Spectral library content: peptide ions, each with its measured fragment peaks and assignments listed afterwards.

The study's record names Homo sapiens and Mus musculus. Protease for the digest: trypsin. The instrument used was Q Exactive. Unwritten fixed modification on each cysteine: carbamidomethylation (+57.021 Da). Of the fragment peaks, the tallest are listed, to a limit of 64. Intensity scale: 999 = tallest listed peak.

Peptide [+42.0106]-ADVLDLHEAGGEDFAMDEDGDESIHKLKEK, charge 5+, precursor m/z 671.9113
230.113 | 66
235.107 | 83 "int. DF-CO"
244.165 | 87
245.076 | 106 "int. ED"
247.074 | 98 "int. MD"
258.144 | 77 "y2-H2O+"
260.040 | 85
263.102 | 49 "int. DF"
276.154 | 97 "y2+"
300.154 | 279 "a3+"
302.097 | 46 "int. GED"
328.150 | 349 "b3+"
359.119 | 72 "int. GGED"
404.249 | 113 "y3+"
441.234 | 69 "b4+"
513.961 | 46
517.334 | 128 "y4+"
519.229 | 146
550.320 | 60
556.328 | 60 "y9++"
578.762 | 92
591.362 | 83
591.944 | 64 "y15+++"
592.766 | 59
608.301 | 72
626.276 | 53
628.288 | 48
642.352 | 305 "y11++"
645.426 | 103 "y5+"
679.343 | 72
691.352 | 52 "y12-NH3++"
696.256 | 57
699.865 | 325 "y12++"
749.844 | 47
755.378 | 155 "y13-H2O++"
764.383 | 385 "y13++"
782.488 | 135 "y6+"
804.391 | 50
809.340 | 175
812.895 | 140 "y14-H2O++"
814.375 | 92
821.897 | 999 "y14++"
841.939 | 75
878.413 | 125 "y15-H2O++"
887.418 | 786 "y15++"
893.431 | 51
913.934 | 47 "y16-H2O++"
914.434 | 60 "y16-H2O++ isotope"
922.430 | 79
922.937 | 455 "y16++"
924.356 | 234
982.601 | 50 "y8+"
996.478 | 79 "y17++"
1007.487 | 55
1010.132 | 52 "y27+++"
1037.453 | 417
1071.437 | 64
1111.651 | 58 "y9+"
1136.520 | 122
1142.471 | 83
1184.520 | 81
1251.549 | 217
1255.562 | 110
1364.595 | 127 "b13+"
Reliability: firm

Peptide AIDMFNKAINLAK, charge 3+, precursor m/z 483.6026
103.021 | 46
104.053 | 56 "immonium M"
110.072 | 60
118.998 | 24
120.081 | 336 "immonium F"
121.032 | 38
129.102 | 284 "y1-H2O+"
130.086 | 142 "y1-NH3+"
134.993 | 48
136.075 | 82
147.113 | 191 "y1+"
153.003 | 24
157.133 | 999 "a2+"
171.076 | 124
175.119 | 52
178.053 | 56
185.128 | 133 "b2+"
197.129 | 24
200.139 | 29 "y2-H2O+"
201.123 | 36 "y2-NH3+"
203.019 | 51
205.035 | 34
210.024 | 80
218.150 | 147 "y2+"
219.080 | 204 "int. DM-CO"
226.118 | 47
228.134 | 41 "int. IN"
229.119 | 26 "int. ID"
234.021 | 75
236.018 | 42
242.150 | 23
243.145 | 56 "int. NK"
247.074 | 154 "int. DM"
251.120 | 43
262.118 | 43 "int. FN"
299.170 | 67 "int. AIN"
300.154 | 52 "b3+"
331.233 | 38 "y3+"
356.898 | 30
373.186 | 37
394.143 | 32 "int. DMF"
412.256 | 33 "int. AINL"
431.105 | 24
436.268 | 25 "y8++"
439.008 | 32
445.274 | 81 "y4+"
501.293 | 25 "y9-NH3++"
509.803 | 104 "y9++"
558.356 | 49 "y5+"
575.327 | 133 "y10++"
624.326 | 59 "y11-NH3++"
629.393 | 165 "y6+"
632.838 | 334 "y11++"
646.327 | 25
707.316 | 35
757.496 | 86 "y7+"
820.394 | 39 "b7+"
871.538 | 125 "y8+"
872.526 | 40
917.411 | 36
934.446 | 76
935.424 | 33
1001.574 | 23 "y9-NH3+"
1018.594 | 66 "y9+"
Reliability: firm